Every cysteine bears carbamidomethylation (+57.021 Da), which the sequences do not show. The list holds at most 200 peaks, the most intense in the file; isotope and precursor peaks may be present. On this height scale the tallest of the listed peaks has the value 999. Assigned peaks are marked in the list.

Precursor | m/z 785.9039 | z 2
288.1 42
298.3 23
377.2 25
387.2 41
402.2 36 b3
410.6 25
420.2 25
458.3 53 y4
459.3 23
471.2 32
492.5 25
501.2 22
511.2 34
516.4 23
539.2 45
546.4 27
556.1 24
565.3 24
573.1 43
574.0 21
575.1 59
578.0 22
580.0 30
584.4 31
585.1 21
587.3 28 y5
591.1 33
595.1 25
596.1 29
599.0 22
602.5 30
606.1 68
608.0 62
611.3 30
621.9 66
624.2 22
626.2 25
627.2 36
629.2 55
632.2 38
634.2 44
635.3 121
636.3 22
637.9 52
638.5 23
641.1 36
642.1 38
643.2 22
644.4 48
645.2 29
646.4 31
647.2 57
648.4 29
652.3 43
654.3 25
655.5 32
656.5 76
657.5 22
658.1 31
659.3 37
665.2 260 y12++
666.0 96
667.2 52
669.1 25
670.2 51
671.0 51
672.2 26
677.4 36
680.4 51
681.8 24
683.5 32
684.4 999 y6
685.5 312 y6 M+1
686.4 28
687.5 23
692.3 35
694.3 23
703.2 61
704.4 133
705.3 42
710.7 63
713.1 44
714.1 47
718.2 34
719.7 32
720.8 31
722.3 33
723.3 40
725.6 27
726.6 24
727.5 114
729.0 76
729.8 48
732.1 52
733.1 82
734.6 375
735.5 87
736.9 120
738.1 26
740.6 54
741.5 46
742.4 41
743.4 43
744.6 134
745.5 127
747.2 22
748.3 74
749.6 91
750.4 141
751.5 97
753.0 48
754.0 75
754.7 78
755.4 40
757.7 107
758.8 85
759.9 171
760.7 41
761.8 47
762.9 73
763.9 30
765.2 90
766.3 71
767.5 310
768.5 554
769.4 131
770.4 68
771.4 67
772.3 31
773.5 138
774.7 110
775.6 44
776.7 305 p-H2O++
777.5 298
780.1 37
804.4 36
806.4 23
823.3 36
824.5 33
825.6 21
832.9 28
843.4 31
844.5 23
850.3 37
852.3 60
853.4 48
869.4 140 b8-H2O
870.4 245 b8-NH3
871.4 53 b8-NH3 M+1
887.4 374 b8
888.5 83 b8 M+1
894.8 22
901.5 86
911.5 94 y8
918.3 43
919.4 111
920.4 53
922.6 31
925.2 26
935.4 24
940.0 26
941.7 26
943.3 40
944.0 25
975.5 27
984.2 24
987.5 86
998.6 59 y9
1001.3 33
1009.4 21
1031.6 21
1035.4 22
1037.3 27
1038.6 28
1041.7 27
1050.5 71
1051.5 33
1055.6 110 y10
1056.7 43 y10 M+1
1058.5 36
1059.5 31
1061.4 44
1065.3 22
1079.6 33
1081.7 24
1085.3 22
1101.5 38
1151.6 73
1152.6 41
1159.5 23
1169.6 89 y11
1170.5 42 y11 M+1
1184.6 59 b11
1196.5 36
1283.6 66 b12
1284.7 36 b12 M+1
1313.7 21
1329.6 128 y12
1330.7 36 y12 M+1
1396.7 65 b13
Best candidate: LQCNGSQVPEAVLR
Confidence: secure, 99%
Modified residues: only the fixed ones | Theoretical neutral mass: 1569.7933 Da | Mass error: -0.0 ppm | Explained intensity: 28% | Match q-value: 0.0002 | Residues the ladder does not order: L1-Q2, Q7-V8

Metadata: Proteins were digested with trypsin. Fragmentation was carried out by CID. Fragment tolerance: 0.5 m/z.